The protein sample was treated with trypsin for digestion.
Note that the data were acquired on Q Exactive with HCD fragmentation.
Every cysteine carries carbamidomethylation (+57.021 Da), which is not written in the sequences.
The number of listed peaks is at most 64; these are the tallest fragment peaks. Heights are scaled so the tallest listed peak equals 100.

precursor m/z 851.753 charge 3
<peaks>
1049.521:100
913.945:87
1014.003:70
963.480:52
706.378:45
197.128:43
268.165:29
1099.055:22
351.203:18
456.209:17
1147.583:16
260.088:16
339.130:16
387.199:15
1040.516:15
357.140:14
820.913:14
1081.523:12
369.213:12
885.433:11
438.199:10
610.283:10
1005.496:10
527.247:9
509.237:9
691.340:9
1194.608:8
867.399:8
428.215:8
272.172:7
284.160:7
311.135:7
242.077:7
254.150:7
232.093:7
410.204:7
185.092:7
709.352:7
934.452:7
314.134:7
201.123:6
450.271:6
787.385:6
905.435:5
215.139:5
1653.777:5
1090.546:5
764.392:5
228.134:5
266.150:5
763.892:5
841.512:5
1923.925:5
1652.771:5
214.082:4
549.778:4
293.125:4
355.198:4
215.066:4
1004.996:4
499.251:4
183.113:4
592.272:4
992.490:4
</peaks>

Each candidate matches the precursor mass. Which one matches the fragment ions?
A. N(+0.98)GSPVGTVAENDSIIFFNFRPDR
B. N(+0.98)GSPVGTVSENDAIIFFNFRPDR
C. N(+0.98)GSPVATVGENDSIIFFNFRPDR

Candidate C. In terms of matched b and y ions, the counts are 12 for A, 8 for B and 16 for C.

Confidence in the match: very strong, 99%
Fragment ions: internal-TV-H2O at 183.113, internal-SP at 185.092, internal-PV at 197.128, internal-TV at 201.123, a3 at 232.093, b3-H2O at 242.077, b3 at 260.088, internal-SPV-H2O at 266.150, internal-PVA at 268.165, internal-SPV at 284.160, b4-H2O at 339.130, internal-SPVA at 355.198, b4 at 357.140, internal-PVAT at 369.213, y3 at 387.199, a5 at 428.215, b5-H2O at 438.199, b5 at 456.209, a6 at 499.251, b6-H2O at 509.237, b6 at 527.247, y8^2 at 549.778, b7-H2O at 610.283, y11^2 at 706.378, b8-H2O at 709.352, y12^2 at 763.892, y12^2 13C at 764.392, y6-NH3 at 787.385, y13^2 at 820.913, y14^2 at 885.433, y15-NH3^2 at 905.435, y15^2 at 913.945, y7-NH3 at 934.452, y16^2 at 963.480, y17-H2O^2 at 1004.996, y17-NH3^2 at 1005.496, y17^2 at 1014.003, y18-H2O^2 at 1040.516, y18^2 at 1049.521, y8-NH3 at 1081.523, y19-NH3^2 at 1090.546, y19^2 at 1099.055, y20^2 at 1147.583, y9-NH3 at 1194.608